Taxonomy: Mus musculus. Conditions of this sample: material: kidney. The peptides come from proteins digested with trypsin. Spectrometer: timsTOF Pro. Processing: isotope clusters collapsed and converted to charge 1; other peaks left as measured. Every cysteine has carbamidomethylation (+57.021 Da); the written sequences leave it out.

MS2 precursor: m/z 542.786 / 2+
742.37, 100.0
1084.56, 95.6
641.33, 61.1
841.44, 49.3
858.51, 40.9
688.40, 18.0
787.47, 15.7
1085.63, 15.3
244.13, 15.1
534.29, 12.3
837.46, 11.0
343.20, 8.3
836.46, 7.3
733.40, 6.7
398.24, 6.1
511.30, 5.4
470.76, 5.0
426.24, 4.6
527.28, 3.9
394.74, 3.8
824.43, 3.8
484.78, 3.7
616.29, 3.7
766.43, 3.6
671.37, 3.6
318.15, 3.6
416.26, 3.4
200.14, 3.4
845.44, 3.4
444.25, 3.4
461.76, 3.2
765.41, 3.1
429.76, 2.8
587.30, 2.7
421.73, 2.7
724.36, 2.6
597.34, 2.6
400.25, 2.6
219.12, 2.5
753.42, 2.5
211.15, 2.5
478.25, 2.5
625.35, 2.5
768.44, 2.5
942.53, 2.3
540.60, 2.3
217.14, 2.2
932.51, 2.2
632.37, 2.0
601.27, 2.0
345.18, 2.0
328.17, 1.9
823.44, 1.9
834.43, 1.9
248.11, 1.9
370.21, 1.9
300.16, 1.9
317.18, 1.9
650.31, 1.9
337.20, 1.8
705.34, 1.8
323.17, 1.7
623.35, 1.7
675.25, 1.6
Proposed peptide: SGVVTDGVK(+86.04)H
How sure: probable
Formula: C46H77N13O17
Theoretical neutral mass: 1083.5560 Da
Matched intensity: 60%
Bonds covered: 6 of 9
Measured neutral mass: 1083.557 Da
Termini: one end was not made by the enzyme
Order not shown by the fragments: S1-G2, D6-G7, K9-H10
Peak identities:
742.37, 100.0 y6+
1084.56, 95.6 p+
641.33, 61.1 y5+
841.44, 49.3 y7+
858.51, 40.9 ?
688.40, 18.0 ?
787.47, 15.7 ?
1085.63, 15.3 ?
244.13, 15.1 b3+
534.29, 12.3 ?
837.46, 11.0 ?
343.20, 8.3 b4+
836.46, 7.3 ?
733.40, 6.7 ?
398.24, 6.1 ?
511.30, 5.4 ?
470.76, 5.0 y8++
426.24, 4.6 b5-H2O+
527.28, 3.9 ?
394.74, 3.8 ?
824.43, 3.8 y7-NH3+
484.78, 3.7 ?
616.29, 3.7 b7+
766.43, 3.6 ?
671.37, 3.6 ?
318.15, 3.6 ?
416.26, 3.4 ?
200.14, 3.4 ?
845.44, 3.4 ?
444.25, 3.4 b5+
461.76, 3.2 y8-H2O++
765.41, 3.1 ?
429.76, 2.8 ?
587.30, 2.7 ?
421.73, 2.7 ?
724.36, 2.6 y6-H2O+
597.34, 2.6 ?
400.25, 2.6 ?
219.12, 2.5 ?
753.42, 2.5 ?
211.15, 2.5 ?
478.25, 2.5 ?
625.35, 2.5 ?
768.44, 2.5 ?
942.53, 2.3 ?
540.60, 2.3 ?
217.14, 2.2 ?
932.51, 2.2 ?
632.37, 2.0 ?
601.27, 2.0 ?
345.18, 2.0 ?
328.17, 1.9 ?
823.44, 1.9 y7-H2O+
834.43, 1.9 ?
248.11, 1.9 ?
370.21, 1.9 y2+
300.16, 1.9 ?
317.18, 1.9 ?
650.31, 1.9 ?
337.20, 1.8 ?
705.34, 1.8 ?
323.17, 1.7 ?
623.35, 1.7 ?
675.25, 1.6 ?